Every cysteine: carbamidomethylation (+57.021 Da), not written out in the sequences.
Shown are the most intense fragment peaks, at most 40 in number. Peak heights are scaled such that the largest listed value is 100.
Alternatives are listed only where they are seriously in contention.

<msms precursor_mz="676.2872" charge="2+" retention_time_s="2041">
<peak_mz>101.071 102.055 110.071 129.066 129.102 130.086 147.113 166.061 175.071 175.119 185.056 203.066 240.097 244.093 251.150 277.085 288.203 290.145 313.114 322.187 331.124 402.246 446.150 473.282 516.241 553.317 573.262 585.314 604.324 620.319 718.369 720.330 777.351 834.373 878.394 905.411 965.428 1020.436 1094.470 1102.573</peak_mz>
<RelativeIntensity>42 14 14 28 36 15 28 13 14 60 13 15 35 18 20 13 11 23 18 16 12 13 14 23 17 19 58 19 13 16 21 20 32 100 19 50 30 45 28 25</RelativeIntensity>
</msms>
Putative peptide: EQESCNMANIR
Probability: 90%
Next best: none found
Mods: only the fixed ones
Elemental formula: C51H86N18O21S2
Explained intensity: 30%
Bonds covered: 9 of 10
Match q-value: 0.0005
Taxon: Homo sapiens
Measured neutral mass: 1350.560 Da
Residues whose order the peaks leave open: E1-Q2
Ion assignments: 101.071 = imm. Q, 102.055 = a1, 175.119 = y1, 240.097 = b2-H2O, 288.203 = y2, 402.246 = y3, 473.282 = y4, 604.324 = y5, 718.369 = y6, 878.394 = y7, 965.428 = y8, 1094.470 = y9
Looks chimeric with: DSQDAGGFGPEDR (2+), giving 203.066 = b2, 290.145 = y2, 331.124 = b3, 446.150 = b4, 516.241 = y4, 573.262 = y5, 720.330 = y6, 777.351 = y7, 834.373 = y8, 905.411 = y9, 1020.436 = y10

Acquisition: Sample origin: Homo sapiens. Digestion enzyme: trypsin. The spectra come from Q Exactive Plus, and fragmentation was by HCD.